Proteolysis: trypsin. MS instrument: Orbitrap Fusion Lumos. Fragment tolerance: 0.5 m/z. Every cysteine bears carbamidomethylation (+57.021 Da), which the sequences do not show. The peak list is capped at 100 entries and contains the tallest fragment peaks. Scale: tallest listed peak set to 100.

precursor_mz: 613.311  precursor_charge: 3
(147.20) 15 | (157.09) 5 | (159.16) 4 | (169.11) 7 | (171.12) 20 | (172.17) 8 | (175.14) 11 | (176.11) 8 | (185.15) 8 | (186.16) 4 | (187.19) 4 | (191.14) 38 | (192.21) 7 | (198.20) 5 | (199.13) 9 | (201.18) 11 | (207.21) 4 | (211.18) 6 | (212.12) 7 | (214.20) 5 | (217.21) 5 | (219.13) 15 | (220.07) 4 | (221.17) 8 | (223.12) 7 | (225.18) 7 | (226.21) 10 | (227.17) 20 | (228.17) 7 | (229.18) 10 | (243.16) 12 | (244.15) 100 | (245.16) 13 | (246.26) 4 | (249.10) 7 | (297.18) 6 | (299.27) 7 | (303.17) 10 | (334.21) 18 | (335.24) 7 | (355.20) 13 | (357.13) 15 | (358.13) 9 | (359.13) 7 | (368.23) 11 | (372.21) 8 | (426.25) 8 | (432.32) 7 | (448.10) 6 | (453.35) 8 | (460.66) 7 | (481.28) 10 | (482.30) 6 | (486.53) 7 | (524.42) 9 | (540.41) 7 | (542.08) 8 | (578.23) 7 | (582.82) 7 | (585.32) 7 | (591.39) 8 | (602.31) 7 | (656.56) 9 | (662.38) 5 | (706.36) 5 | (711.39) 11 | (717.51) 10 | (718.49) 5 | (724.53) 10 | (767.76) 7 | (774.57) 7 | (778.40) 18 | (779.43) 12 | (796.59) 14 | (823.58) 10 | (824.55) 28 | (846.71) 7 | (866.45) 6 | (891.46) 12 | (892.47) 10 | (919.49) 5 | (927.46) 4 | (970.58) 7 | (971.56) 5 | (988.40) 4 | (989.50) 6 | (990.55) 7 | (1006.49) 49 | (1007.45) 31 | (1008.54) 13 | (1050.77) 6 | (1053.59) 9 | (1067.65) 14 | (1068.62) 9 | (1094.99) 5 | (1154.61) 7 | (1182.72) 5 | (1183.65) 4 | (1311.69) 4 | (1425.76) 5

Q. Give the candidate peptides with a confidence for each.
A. AVNGAENDPFVRPNLPQ, 0.99

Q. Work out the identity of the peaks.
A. 147.20: y1 | 244.15: y2 | 357.13: y3 | 724.53: y6 | 823.58: y7 | 970.58: y8 | 1067.65: y9 | 1182.72: y10 | 1425.76: y12 | 171.12: b2 | 226.21: y2-H2O | 227.17: y2-NH3 | 453.35: y4-H2O | 971.56: y8 iso1 | 1068.62: y9 iso1 | 1183.65: y10 iso1

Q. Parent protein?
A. Serine/threonine-protein kinase tousled-like 1 (TLK1, Q9UKI8), residues 373 to 389.

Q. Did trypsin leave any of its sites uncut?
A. None.

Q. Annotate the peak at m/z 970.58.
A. That's y8 at m/z 970.58, in other words the last 8 residues (FVRPNLPQ), charge 1+.